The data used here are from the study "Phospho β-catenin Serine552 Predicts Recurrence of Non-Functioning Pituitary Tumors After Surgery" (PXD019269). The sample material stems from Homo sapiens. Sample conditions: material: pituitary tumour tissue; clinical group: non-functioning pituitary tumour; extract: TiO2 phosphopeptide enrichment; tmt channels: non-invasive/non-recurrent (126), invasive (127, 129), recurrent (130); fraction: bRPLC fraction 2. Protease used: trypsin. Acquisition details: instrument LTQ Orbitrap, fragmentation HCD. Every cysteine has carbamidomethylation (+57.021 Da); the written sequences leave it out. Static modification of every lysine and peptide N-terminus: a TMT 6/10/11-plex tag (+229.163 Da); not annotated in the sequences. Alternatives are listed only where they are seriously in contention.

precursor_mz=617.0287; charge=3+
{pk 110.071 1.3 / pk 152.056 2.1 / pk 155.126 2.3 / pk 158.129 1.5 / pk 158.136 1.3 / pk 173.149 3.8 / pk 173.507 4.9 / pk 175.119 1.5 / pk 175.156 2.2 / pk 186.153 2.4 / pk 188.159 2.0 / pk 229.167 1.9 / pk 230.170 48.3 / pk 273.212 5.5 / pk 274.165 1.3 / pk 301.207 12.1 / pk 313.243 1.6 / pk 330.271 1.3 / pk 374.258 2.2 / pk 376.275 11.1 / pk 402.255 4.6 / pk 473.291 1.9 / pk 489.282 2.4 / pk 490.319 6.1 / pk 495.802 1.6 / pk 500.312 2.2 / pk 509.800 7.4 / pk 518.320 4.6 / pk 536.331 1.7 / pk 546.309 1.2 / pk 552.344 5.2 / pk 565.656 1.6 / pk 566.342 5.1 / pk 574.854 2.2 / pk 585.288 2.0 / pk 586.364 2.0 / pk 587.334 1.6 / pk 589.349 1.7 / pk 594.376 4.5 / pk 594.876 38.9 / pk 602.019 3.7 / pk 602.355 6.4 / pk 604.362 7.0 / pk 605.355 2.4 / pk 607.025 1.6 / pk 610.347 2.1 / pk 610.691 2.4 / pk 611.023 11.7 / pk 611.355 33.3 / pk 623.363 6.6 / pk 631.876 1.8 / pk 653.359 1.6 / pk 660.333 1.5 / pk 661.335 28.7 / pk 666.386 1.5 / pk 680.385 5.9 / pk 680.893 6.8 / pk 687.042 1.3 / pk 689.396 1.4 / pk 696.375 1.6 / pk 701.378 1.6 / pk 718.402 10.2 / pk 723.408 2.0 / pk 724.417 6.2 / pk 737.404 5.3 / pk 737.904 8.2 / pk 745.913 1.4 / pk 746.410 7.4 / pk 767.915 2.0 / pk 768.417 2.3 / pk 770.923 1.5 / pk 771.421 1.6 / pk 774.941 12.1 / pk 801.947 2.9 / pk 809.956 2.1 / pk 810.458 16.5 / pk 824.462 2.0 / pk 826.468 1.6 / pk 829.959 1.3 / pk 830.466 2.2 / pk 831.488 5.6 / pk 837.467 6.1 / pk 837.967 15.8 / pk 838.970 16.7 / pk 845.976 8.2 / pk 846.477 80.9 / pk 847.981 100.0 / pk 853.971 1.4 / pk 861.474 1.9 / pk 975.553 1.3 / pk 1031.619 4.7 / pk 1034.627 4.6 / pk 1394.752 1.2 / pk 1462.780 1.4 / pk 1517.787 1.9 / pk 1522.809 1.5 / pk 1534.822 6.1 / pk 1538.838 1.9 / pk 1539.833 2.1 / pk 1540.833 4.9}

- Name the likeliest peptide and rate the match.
  ATSGDKLNNNK (0.99)

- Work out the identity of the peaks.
  230.170 is whole tag; 273.212 is a1; 301.207 is b1; 374.258 is a2; 376.275 is y1; 402.255 is b2; 473.291 is y2-NH3; 489.282 is b3; 490.319 is y2; 509.800 is b6++; 546.309 is b4; 566.342 is b7++; 586.364 is y6-NH3++; 587.334 is y3-NH3; 594.876 is y6++; 604.362 is y3; 611.023 is parent-H2O+++; 611.355 is parent-NH3+++; 623.363 is b8++; 661.335 is b5; 680.385 is b9++; 680.893 is b9++ M+1; 701.378 is y4-NH3; 718.402 is y4; 724.417 is y9++; 737.404 is b10++; 737.904 is b10++ M+1; 774.941 is y10++; 831.488 is y5